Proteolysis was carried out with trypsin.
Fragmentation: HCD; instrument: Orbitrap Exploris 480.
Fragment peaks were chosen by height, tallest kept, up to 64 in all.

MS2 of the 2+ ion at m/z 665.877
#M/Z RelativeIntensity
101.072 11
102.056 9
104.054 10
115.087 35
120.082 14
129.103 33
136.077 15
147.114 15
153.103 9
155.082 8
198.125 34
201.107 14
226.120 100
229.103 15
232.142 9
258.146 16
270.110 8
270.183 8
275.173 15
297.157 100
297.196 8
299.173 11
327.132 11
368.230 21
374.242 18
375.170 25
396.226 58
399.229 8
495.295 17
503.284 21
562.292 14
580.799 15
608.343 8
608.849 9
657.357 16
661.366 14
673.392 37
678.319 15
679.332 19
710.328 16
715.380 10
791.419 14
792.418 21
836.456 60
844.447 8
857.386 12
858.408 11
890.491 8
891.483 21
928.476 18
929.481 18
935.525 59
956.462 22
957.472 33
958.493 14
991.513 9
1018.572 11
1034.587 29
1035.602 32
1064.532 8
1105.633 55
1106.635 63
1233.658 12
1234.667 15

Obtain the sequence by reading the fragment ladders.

The precursor ion at m/z 665.877 carries charge 2+, so its neutral mass is 1329.739 Da.

The y ladder begins at 19.018 (water plus a proton) and is read from the C-terminus:
y1 147.114: +128.096 = K
y2 275.173: +128.059 = Q
y3 374.242: +99.069 = V
y4 503.284: +129.042 = E
y6 673.392: +170.108 = a gap (could be A + V, or G + L/I, in either order)
y7 836.456: +163.064 = Y
y8 935.525: +99.069 = V
y9 1034.587: +99.062 = V
y10 1105.633: +71.046 = A
Delta (MH+ - last y): 225.11 = a gap (could be P + Q, in either order)

With a proton (1.007) as the starting point, the b ladder from the N-terminus reads:
b2 226.120: +225.113 = a gap (could be P + Q, in either order)
b3 297.157: +71.037 = A
b4 396.226: +99.069 = V
b5 495.295: +99.069 = V
b7 715.380: +220.085 = a gap (could be G + Y, in either order)

Joining the ladders at b 715.380 and y 673.392: 57.02 = G
Joining the ladders at b 715.380 and y 503.284: 113.09 = L/I

The steps fix <gap 225.113>AVVYGLEVQK, where a mass stands for residues that they leave open. L stands for leucine or isoleucine, which have the same mass.

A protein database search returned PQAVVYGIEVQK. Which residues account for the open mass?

PQ accounts for the 225.113 gap (calc. 225.111).
Peptide mass: 1329.729 Da (calculated).

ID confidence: 99%
Labelled peaks: y1 at 147.114, y2 at 275.173, y3 at 374.242, y4 at 503.284, y6 at 673.392, y7 at 836.456, y8 at 935.525, y9 at 1034.587, y10 at 1105.633, b2 at 226.120, b3 at 297.157, b4 at 396.226, b5 at 495.295, b7 at 715.380, y1-H2O at 129.103, y2-NH3 at 258.146, y11-H2O(2+) at 608.343, a2 at 198.125, a4 at 368.230, p-NH3(2+) at 657.357, internal-AVV at 270.183, internal-QAV at 299.173, internal-GIEV at 399.229, immonium Q at 101.072, immonium E at 102.056, immonium Y at 136.077, y11-H2O(2+) M+1 at 608.849, y10 M+1 at 1106.635